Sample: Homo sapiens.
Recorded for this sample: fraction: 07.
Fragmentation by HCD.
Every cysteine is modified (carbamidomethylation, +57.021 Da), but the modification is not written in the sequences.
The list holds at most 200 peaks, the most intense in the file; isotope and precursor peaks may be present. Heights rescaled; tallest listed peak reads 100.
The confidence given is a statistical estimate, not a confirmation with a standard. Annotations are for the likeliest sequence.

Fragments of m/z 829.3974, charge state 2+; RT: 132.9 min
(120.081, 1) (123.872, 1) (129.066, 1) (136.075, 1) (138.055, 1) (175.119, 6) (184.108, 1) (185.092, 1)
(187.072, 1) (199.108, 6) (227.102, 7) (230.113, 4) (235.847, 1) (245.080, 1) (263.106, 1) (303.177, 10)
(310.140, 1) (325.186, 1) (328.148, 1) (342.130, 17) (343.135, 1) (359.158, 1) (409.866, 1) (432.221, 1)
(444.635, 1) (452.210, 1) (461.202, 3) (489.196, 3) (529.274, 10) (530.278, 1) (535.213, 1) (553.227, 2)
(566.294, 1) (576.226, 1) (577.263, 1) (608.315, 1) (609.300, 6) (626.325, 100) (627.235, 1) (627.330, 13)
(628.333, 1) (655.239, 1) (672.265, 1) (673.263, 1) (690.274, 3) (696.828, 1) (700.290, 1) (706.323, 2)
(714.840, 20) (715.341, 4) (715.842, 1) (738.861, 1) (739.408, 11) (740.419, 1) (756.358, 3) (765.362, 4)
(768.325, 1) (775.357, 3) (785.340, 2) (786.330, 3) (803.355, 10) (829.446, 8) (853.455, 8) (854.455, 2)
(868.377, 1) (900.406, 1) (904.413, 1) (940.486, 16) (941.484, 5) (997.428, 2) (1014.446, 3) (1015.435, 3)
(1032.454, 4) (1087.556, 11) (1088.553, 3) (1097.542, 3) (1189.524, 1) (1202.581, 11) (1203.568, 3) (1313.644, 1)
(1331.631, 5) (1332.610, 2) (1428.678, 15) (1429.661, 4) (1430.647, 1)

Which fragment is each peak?
175.119 y1 +R, 303.177 y2 +Q, 432.221 y3 +E, 529.274 y4 +P, 626.325 y5 +P, 739.408 y6 +L, 853.455 y7 +N, 940.486 y8 +S, 1087.556 y9 +F, 1202.581 y10 +D, 1331.631 y11 +E, 1428.678 y12 +P, 714.840 y12(2+), 765.362 y13(2+) +T, 129.066 b2 +GA, 230.113 b3 +T, 1032.454 b10, 608.315 y5-18, 609.300 y5-17, 706.323 y12-17(2+), 756.358 y13-18(2+), 553.227 b6-18, 700.290 b7-18, 1014.446 b10-18, 1015.435 b10-17, 199.108 int(TP), 227.102 int(PE), 310.140 int(TPE-18), 325.186 int(NLP), 328.148 int(TPE), 342.130 int(PED), 489.196 int(PEDF), 690.274 int(PEDFSN), 120.081 F immonium, 343.135 int(PED) 13C, 530.278 y4 13C, 627.330 y5 13C, 628.333 y5 13C2, 715.341 y12(2+) 13C, 715.842 y12(2+) 13C2, 854.455 y7 13C, 941.484 y8 13C, 1088.553 y9 13C

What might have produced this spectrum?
{"GATPEDFSNLPPEQR": 0.99}

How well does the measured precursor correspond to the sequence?
The mass error is +3.5 ppm, as the calculated m/z is 829.3945.

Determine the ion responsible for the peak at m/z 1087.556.
m/z 1087.556: y9, the last 9 residues (FSNLPPEQR), charge 1+.